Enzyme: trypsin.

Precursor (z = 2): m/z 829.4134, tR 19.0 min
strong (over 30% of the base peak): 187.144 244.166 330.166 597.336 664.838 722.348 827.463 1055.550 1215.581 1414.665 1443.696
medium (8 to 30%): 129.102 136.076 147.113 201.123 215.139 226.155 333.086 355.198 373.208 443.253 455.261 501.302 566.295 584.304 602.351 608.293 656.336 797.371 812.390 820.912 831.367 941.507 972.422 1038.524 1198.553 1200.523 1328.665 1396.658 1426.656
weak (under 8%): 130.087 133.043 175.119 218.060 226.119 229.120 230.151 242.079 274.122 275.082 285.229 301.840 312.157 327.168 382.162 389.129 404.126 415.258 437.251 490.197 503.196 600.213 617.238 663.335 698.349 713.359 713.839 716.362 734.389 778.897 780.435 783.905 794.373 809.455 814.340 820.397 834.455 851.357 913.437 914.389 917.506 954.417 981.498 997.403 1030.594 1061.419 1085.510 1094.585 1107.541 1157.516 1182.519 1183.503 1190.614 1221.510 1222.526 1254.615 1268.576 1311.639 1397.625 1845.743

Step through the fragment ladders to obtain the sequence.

The precursor at m/z 829.4134 with charge 2+ has a neutral mass of 1656.812 Da.

The y series is read from the C-terminus and starts from water plus a proton (19.018):
y1 147.113: +128.095 = K
y2 244.166: +97.053 = P
y3 373.208: +129.042 = E
y4 501.302: +128.094 = K
y5 602.351: +101.049 = T
y7 827.463: +225.112 = a gap that fits P + Q (order open)
y8 941.507: +114.044 = N
y9 1055.550: +114.043 = N
y10 1215.581: +160.031 = C(+57.02)
y11 1328.665: +113.084 = L/I
y12 1443.696: +115.031 = D
Step from the final y ion to the whole peptide (MH+): 214.12 = a gap that fits L/I + T (order open)

Starting from a proton (1.007), the b series reads from the N-terminus:
b2 215.139: +214.132 = a gap that fits L/I + T (order open)
b3 330.166: +115.027 = D
b4 443.253: +113.087 = L/I
b 831.367: +388.114 = residues left unassigned
b 1414.665: +583.298 = residues left unassigned
Step from the final b ion to the whole peptide (MH+ - H2O): 225.14 = a gap that fits K + P (order open)

Result: {214.132}DLC(cam)NN{225.112}TKEPK, incomplete where a mass is shown. Leu and Ile weigh the same, so both are written L.

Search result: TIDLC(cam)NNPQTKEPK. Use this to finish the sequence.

214.132: TI, 214.132 by calculation
225.112: PQ, 225.111 by calculation
The whole peptide comes to 1656.814 Da, against 1656.812 measured.

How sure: 0.99
Explained peaks: 129.102 y1-H2O | 130.087 y1-NH3 | 133.043 Imm-C(cam) | 147.113 y1 | 187.144 a2 | 201.123 int ID-CO | 215.139 b2 | 226.119 int PQ | 226.155 y2-H2O | 229.120 int ID | 230.151 int TK | 244.166 y2 | 274.122 int LC(cam) | 275.082 int C(cam)N | 312.157 b3-H2O | 327.168 int PQT | 330.166 b3 | 355.198 y3-H2O | 373.208 y3 | 415.258 a4 | 443.253 b4 | 455.261 int PQTK | 501.302 y4 | 503.196 int DLC(cam)N | 584.304 int PQTKE | 602.351 y5 | 608.293 y10^2 | 664.838 y11^2 | 713.839 y12-NH3^2 | 722.348 y12^2 | 778.897 y13^2 | 809.455 y7-H2O | 814.340 b7-NH3 | 827.463 y7 | 831.367 b7 | 941.507 y8 | 1038.524 y9-NH3 | 1055.550 y9 | 1198.553 y10-NH3 | 1215.581 y10 | 1311.639 y11-NH3 | 1328.665 y11 | 1396.658 b12-H2O | 1414.665 b12 | 1426.656 y12-NH3 | 1443.696 y12